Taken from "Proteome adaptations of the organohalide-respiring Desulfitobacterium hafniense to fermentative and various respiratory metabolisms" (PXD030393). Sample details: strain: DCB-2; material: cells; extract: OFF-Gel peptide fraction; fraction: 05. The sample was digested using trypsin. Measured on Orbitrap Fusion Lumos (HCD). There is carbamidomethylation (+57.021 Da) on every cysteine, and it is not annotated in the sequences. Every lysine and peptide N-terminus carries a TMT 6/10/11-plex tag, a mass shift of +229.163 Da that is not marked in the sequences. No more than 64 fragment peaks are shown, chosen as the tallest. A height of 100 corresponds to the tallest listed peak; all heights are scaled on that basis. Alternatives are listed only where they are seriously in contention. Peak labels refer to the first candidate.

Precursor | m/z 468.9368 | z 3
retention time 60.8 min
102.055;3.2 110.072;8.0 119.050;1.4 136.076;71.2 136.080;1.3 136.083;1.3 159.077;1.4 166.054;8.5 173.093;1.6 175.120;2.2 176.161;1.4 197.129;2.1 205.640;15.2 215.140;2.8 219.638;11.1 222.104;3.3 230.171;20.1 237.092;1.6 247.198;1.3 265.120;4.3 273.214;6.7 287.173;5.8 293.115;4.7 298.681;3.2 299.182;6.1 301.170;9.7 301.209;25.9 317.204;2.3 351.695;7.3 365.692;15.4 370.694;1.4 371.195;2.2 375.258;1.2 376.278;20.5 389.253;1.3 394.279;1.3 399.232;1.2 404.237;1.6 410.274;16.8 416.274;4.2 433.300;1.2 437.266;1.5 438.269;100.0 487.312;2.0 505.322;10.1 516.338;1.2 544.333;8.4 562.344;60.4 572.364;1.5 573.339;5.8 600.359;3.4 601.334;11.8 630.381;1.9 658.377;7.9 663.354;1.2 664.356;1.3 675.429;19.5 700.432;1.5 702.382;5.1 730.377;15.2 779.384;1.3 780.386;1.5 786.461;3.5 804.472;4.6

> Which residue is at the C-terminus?
Lysine, K.

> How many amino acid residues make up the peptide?
The peptide has 8 residues.

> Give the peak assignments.
376.278 y(1), 505.322 y(2), 562.344 y(3), 675.429 y(4), 804.472 y(5), 301.209 b(1), 438.269 b(2), 219.638 b(2)^2+, 601.334 b(3), 301.170 b(3)^2+, 730.377 b(4), 365.692 b(4)^2+, 487.312 y(2)-H2O, 544.333 y(3)-H2O, 786.461 y(5)-H2O, 273.214 a(1), 410.274 a(2), 573.339 a(3), 702.382 a(4), 265.120 int. YE-CO, 293.115 int. YE, 102.055 Imm-E, 110.072 Imm-H, 136.076 Imm-Y, 230.171 tag ion

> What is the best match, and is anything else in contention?
AHYEIGEK (99%)

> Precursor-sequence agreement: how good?
That is an error of +5.1 ppm, since the calculated m/z is 468.9344.

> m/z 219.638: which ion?
For m/z 219.638, the assignment is b(2)^2+: the first 2 residues (AH), charge 2+.